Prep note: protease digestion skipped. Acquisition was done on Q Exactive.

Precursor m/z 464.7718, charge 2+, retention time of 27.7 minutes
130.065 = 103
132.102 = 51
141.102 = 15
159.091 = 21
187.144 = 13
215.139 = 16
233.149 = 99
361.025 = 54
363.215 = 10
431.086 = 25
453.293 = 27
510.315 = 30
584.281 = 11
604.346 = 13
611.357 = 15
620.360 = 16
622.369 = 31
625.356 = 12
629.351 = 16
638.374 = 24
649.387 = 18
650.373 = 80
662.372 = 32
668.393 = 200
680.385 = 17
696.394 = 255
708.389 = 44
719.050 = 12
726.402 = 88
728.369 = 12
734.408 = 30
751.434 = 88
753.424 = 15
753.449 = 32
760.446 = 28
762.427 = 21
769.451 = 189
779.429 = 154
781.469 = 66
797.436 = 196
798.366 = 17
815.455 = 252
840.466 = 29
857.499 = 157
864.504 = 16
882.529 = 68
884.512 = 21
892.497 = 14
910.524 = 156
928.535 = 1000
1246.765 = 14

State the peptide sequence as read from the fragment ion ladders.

The precursor is at m/z 464.7718, its charge is 2+, and its neutral mass is 927.529 Da.

Stepping through the y ions from the C-terminus, beginning from water plus a proton (19.018):
y1 132.102: +113.084 = L/I
y2 233.149: +101.047 = T
y ion 604.346: +371.197 = residues not identified by this step
y ion 760.446: +156.100 = R
y ion 857.499: +97.053 = P
What is left from the last y ion to MH+: 71.04 = A

b series, reading in from the N-terminus, initial value a proton (1.007):
b ion 453.293: +452.286 = residues not identified by this step
b ion 510.315: +57.022 = G
b ion 696.394: +186.079 = W
b ion 797.436: +101.042 = T
From the last b ion to the whole peptide (MH+, less water): 113.09 = L/I

Across the two ladders, b 453.293 to the complement of y 604.346: 128.10 = K

APRKGWTL matches; calculated mass 927.529 Da. Note that the steps do not separate L from I.

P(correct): 0.99
Fragment ions: precursor (928.535); b6 (696.394); b7 (797.436); a7 (769.451); y7 (857.499); b7-H2O (779.429); y2 (233.149); internal PRKGWT (726.402); y1 (132.102); b5 (510.315); y7-NH3 (840.466); y6 (760.446); b4 (453.293); immonium W (159.091); y2-H2O (215.139); a2 (141.102); y5 (604.346); internal PRKGW (625.356)